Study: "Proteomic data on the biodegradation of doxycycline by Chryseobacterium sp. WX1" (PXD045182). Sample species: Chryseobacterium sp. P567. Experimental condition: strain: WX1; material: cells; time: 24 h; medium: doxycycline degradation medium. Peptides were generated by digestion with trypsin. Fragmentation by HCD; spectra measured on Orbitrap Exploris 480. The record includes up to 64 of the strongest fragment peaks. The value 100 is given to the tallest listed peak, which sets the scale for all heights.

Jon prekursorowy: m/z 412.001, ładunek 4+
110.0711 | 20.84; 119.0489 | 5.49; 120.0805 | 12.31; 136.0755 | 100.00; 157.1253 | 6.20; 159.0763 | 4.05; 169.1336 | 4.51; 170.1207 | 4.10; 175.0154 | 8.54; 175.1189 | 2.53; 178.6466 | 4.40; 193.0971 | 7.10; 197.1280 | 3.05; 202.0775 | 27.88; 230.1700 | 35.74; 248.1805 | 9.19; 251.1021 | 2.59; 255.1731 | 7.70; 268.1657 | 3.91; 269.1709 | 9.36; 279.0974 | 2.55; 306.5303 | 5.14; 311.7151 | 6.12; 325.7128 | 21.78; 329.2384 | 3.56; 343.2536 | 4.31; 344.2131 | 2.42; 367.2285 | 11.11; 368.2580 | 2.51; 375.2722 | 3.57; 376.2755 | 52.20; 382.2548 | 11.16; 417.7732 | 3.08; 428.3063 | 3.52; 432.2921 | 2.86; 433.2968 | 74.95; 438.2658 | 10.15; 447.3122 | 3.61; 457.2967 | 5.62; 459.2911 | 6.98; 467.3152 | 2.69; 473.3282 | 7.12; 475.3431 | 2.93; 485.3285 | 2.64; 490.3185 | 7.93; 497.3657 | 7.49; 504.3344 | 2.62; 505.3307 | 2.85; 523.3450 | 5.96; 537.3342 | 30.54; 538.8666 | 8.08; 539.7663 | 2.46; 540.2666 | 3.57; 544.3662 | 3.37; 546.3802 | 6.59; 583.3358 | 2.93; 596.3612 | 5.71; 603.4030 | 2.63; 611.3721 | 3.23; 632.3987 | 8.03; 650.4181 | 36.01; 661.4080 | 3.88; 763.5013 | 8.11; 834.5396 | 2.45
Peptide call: (tmt)-HAVILATGGYGK(tmt) [very high, 99%]
Bond coverage: 9 of 11; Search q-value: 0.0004; Precursor neutral mass: 1643.975 Da; Termini: one end was not made by the enzyme; Order not shown by the fragments: T7-G9
Fragment assignments: 376.2755 is y1; 433.2968 is y2; 596.3612 is y3; 367.2285 is b1; 438.2658 is b2; 537.3342 is b3; 269.1709 is b3²⁺; 650.4181 is b4; 325.7128 is b4²⁺; 763.5013 is b5; 382.2548 is b5²⁺; 834.5396 is b6; 417.7732 is b6²⁺; 459.2911 is b7-H2O²⁺; 159.0763 is int TG; 110.0711 is imm(H); 136.0755 is imm(Y); 230.1700 is intact tag